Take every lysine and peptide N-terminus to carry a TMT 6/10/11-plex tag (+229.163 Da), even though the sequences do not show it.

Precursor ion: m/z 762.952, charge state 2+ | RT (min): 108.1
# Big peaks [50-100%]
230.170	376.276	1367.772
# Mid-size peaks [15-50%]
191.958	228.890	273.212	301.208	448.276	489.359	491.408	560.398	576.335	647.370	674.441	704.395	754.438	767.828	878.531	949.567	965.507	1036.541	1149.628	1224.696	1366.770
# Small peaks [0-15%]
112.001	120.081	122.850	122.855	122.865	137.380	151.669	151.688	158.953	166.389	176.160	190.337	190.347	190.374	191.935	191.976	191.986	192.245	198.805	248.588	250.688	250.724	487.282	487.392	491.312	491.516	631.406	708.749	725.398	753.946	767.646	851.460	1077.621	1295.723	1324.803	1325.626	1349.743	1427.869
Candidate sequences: {"AFQAGFNAIK": "99%"}
Chemical formula: C66[13C]8H115N15[15N]2O17; Measured neutral mass: 1523.889 Da
Ions assigned:
120.081	F immonium
230.170	cleaved tag
273.212	a1
301.208	b1
376.276	y1
448.276	b2
489.359	y2
560.398	y3
576.335	b3
647.370	b4
674.441	y4
704.395	b5
753.946	prec-H2O 2+
754.438	prec-NH3 2+
851.460	b6
878.531	y6
949.567	y7
965.507	b7
1036.541	b8
1077.621	y8
1149.628	b9
1224.696	y9

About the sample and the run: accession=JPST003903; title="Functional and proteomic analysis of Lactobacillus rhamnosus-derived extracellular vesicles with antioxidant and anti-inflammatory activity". Sample organism: Lacticaseibacillus rhamnosus. Experimental condition: strain: BS-Pro-8 (KCTC 15876BP); material: bacterial vesicles (extracellular vesicles and cell-derived vesicles, pooled); method: TMT 6-plex, nano-LC C18, Orbitrap Exploris 480; tmt channels: extracellular vesicles and cell-derived vesicles. Peptides were produced with trypsin as the protease. The experiment used HCD for fragmentation.